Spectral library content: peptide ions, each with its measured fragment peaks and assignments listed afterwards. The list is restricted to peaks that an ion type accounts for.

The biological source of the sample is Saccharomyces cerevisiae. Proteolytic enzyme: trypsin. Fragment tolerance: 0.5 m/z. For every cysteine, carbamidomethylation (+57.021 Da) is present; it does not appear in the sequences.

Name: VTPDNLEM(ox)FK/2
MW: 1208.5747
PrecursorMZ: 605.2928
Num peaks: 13
413.24 5 b4
441.26 6 y3
505.28 100 y8^2+
552.28 3 y4-H2O
555.80 40 y9^2+
570.29 6 y4
596.32 8 p-H2O^2+
665.41 8 y5-H2O
797.42 25 y6
912.45 8 y7
913.46 4 y7 isotope
1009.50 7 y8
1010.51 4 y8 isotope
Conf.: secure, 98%

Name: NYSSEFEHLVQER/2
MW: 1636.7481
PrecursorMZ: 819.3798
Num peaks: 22
250.16 14 a2
278.15 12 b2
347.18 44 b3-H2O
415.23 12 y3-NH3
432.26 36 y3
452.22 16 b4
531.33 43 y4
553.27 10 a5
564.25 13 b5-NH3
581.26 38 b5
637.35 16 y10^2+
644.41 29 y5
680.87 100 y11^2+
762.39 10 y12^2+
781.47 45 y6
782.47 28 y6 isotope
810.41 8 p-H2O^2+
840.34 8 b7-NH3
910.51 33 y7
911.51 18 y7 isotope
994.42 8 b8
1107.50 8 b9
Conf.: secure, 99%

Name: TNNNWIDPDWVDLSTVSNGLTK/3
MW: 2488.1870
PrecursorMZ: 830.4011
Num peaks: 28
230.16 9 y2-H2O
248.21 10 y2
416.23 7 a4
444.23 26 b4
532.35 11 y5
613.30 45 b5-NH3
614.31 8 b5-NH3 isotope
619.38 100 y6
620.39 17 y6 isotope
630.30 37 b5
678.34 7 b11^2+
715.39 10 a6
718.45 49 y7
719.45 21 y7 isotope
726.36 15 b6-NH3
743.39 74 b6
744.38 23 b6 isotope
816.46 28 y15^2+
819.49 51 y8
820.51 7 y8 isotope
841.41 12 b7-NH3
858.41 40 b7
859.42 13 b7 isotope
906.52 55 y9
907.53 24 y9 isotope
1019.61 17 y10
1070.50 10 b9
1134.64 19 y11
Conf.: secure, 99%

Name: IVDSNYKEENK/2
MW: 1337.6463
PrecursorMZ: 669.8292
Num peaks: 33
213.20 8 b2
261.20 10 y2
328.23 35 b3
390.24 13 y3
415.26 9 b4
506.28 24 y8^2+
511.29 7 b5-H2O
519.28 27 y4
520.28 12 y4 isotope
529.30 7 b5
563.79 72 y9^2+
613.33 100 y10^2+
629.36 5 y5-H2O
630.35 7 y5-NH3
647.37 45 y5
648.38 10 y5 isotope
660.86 17 p-H2O^2+
664.33 5 a6
692.36 10 b6
793.42 4 y6-NH3
810.44 35 y6
811.44 6 y6 isotope
907.45 6 y7-NH3
924.47 21 y7
925.46 5 y7 isotope
949.50 6 b8
1011.51 20 y8
1012.52 16 y8 isotope
1078.54 4 b9
1109.51 14 y9-NH3
1110.51 10 y9-NH3 isotope
1126.54 63 y9
1127.54 40 y9 isotope
Conf.: secure, 99%